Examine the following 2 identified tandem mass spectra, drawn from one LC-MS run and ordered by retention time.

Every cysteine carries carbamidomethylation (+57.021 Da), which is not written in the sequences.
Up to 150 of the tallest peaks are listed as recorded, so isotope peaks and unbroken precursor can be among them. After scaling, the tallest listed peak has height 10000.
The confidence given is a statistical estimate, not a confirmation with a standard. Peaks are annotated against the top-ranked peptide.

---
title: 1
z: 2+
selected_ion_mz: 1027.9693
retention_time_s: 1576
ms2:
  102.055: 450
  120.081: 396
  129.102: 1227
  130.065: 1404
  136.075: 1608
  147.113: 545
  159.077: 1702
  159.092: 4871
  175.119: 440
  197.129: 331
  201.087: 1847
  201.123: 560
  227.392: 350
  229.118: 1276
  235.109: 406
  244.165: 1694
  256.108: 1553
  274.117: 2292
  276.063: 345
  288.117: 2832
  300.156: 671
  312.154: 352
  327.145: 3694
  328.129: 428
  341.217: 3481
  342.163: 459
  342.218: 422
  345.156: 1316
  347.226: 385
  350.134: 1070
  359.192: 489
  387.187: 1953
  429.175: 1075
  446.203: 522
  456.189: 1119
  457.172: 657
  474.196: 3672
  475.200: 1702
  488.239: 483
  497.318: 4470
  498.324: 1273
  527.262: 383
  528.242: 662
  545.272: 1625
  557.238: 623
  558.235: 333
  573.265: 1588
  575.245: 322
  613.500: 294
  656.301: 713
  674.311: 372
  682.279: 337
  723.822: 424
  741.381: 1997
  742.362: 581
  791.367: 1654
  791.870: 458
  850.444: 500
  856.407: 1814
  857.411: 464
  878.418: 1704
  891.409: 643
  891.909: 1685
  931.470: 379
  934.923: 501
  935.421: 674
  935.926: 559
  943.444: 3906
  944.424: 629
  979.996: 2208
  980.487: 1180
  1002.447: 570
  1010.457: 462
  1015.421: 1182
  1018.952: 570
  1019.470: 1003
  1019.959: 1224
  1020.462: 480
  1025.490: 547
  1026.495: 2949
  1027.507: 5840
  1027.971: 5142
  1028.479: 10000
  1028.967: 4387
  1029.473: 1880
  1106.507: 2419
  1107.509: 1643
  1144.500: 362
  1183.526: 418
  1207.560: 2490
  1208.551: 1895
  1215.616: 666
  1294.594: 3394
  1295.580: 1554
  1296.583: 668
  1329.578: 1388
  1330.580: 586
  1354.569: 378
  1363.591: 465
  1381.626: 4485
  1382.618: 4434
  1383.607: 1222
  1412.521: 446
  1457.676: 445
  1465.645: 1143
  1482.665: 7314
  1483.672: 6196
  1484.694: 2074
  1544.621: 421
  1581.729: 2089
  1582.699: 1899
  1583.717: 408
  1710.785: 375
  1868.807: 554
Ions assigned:
| m/z | ion |
|---|---|
| 147.113 | y1 |
| 244.165 | y2 |
| 341.217 | y3 |
| 497.318 | y4 |
| 741.381 | y6 |
| 856.407 | y7 |
| 943.444 | y8 |
| 1106.507 | y9 |
| 1207.560 | y10 |
| 1294.594 | y11 |
| 1381.626 | y12 |
| 1482.665 | y13 |
| 1581.729 | y14 |
| 791.367 | y14²⁺ |
| 1710.785 | y15 |
| 891.409 | y16²⁺ |
| 934.923 | y17²⁺ |
| 274.117 | b2 |
| 345.156 | b3 |
| 474.196 | b4 |
| 573.265 | b5 |
| 674.311 | b6 |
| 129.102 | y1-H2O |
| 1363.591 | y12-H2O |
| 1465.645 | y13-NH3 |
| 256.108 | b2-H2O |
| 327.145 | b3-H2O |
| 456.189 | b4-H2O |
| 656.301 | b6-H2O |
| 446.203 | a4 |
| 545.272 | a5 |
| 1018.952 | precursor-H2O²⁺ |
| 1027.971 | precursor²⁺ |
| 159.077 | internal-SA |
| 201.087 | internal-AE |
| 201.123 | internal-VT |
| 229.118 | internal-EV |
| 288.117 | internal-SAE |
| 300.156 | internal-AEV |
| 387.187 | internal-SAEV |
| 102.055 | Imm-E |
| 136.075 | Imm-Y |
| 159.092 | Imm-W |
| 342.218 | y3 M+1 |
| 475.200 | b4 M+1 |
| 498.324 | y4 M+1 |
| 791.870 | y14²⁺ M+1 |
| 857.411 | y7 M+1 |
| 935.421 | y17²⁺ M+1 |
| 935.926 | y17²⁺ M+2 |
| 1028.479 | precursor²⁺ M+1 |
| 1107.509 | y9 M+1 |
| 1382.618 | y12 M+1 |
| 1483.672 | y13 M+1 |
Sequence: WSAEVTSSTYSDEDRPPK - confident, 99%
Matched intensity: 67%
Bond coverage: 16 of 17
Stretches of unproven order: E13-D14

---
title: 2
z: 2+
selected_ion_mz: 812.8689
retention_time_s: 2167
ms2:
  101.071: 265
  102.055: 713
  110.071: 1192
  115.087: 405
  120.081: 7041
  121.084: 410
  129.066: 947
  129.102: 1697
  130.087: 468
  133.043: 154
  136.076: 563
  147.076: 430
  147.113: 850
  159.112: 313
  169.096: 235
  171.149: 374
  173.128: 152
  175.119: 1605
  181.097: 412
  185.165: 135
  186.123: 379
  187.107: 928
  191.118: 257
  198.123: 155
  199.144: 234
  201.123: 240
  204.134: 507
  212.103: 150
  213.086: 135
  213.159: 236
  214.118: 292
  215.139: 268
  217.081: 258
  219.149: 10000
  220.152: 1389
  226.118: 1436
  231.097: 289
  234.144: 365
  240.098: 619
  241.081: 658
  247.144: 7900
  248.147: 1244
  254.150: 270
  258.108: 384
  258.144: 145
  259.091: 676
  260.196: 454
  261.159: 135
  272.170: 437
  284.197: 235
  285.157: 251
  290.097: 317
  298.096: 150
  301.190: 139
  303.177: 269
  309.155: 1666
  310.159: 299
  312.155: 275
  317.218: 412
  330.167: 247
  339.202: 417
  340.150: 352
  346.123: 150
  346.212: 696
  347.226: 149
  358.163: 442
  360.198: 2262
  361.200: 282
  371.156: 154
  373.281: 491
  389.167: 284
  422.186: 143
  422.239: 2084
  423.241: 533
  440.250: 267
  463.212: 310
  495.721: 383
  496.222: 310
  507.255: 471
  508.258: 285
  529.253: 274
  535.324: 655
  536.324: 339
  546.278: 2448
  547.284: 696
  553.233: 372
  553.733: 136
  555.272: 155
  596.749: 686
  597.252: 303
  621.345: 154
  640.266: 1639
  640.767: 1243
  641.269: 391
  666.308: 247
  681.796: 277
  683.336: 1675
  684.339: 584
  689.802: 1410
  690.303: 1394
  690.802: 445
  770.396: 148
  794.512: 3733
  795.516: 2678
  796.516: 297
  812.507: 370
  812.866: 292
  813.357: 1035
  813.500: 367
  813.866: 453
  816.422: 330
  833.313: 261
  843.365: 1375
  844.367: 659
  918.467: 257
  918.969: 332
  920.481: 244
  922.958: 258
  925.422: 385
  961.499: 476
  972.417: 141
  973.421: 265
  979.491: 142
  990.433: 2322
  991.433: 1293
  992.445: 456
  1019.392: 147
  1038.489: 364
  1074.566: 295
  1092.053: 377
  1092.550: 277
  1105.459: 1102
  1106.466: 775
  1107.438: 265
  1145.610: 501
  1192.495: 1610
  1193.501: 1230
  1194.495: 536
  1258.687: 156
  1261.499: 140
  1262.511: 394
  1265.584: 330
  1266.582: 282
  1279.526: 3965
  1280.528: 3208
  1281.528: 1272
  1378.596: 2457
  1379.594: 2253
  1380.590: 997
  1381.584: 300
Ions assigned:
| m/z | ion |
|---|---|
| 175.119 | y1 |
| 303.177 | y2 |
| 360.198 | y3 |
| 546.278 | y4 |
| 683.336 | y5 |
| 843.365 | y6 |
| 422.186 | y6²⁺ |
| 990.433 | y7 |
| 495.721 | y7²⁺ |
| 1105.459 | y8 |
| 553.233 | y8²⁺ |
| 1192.495 | y9 |
| 596.749 | y9²⁺ |
| 1279.526 | y10 |
| 640.266 | y10²⁺ |
| 1378.596 | y11 |
| 689.802 | y11²⁺ |
| 247.144 | b2 |
| 346.212 | b3 |
| 529.253 | y4-NH3 |
| 666.308 | y5-NH3 |
| 219.149 | a2 |
| 812.866 | precursor²⁺ |
| 159.112 | internal-VS-CO |
| 169.096 | internal-VS-H2O |
| 171.149 | internal-VV-CO |
| 187.107 | internal-VS |
| 199.144 | internal-VV |
| 290.097 | internal-SSD |
| 298.096 | internal-CH |
| 389.167 | internal-VSSD |
| 101.071 | Imm-Q |
| 110.071 | Imm-H |
| 120.081 | Imm-F |
| 133.043 | Imm-C(cam) |
| 121.084 | Imm-F M+1 |
| 220.152 | a2 M+1 |
| 248.147 | b2 M+1 |
| 361.200 | y3 M+1 |
| 496.222 | y7²⁺ M+1 |
| 547.284 | y4 M+1 |
| 553.733 | y8²⁺ M+1 |
| 597.252 | y9²⁺ M+1 |
| 640.767 | y10²⁺ M+1 |
| 641.269 | y10²⁺ M+2 |
| 684.339 | y5 M+1 |
| 690.303 | y11²⁺ M+1 |
| 690.802 | y11²⁺ M+2 |
| 844.367 | y6 M+1 |
| 991.433 | y7 M+1 |
| 992.445 | y7 M+2 |
| 1106.466 | y8 M+1 |
| 1193.501 | y9 M+1 |
| 1194.495 | y9 M+2 |
| 1280.528 | y10 M+1 |
| 1281.528 | y10 M+2 |
| 1379.594 | y11 M+1 |
| 1380.590 | y11 M+2 |
| 1381.584 | y11 M+3 |
Sequence: FVVSSDFCHWGQR - confident, 99%
Matched intensity: 65%
Bond coverage: 11 of 12
Stretches of unproven order: F1-V2

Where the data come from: Derived from Homo sapiens. Which fragmentation method? HCD.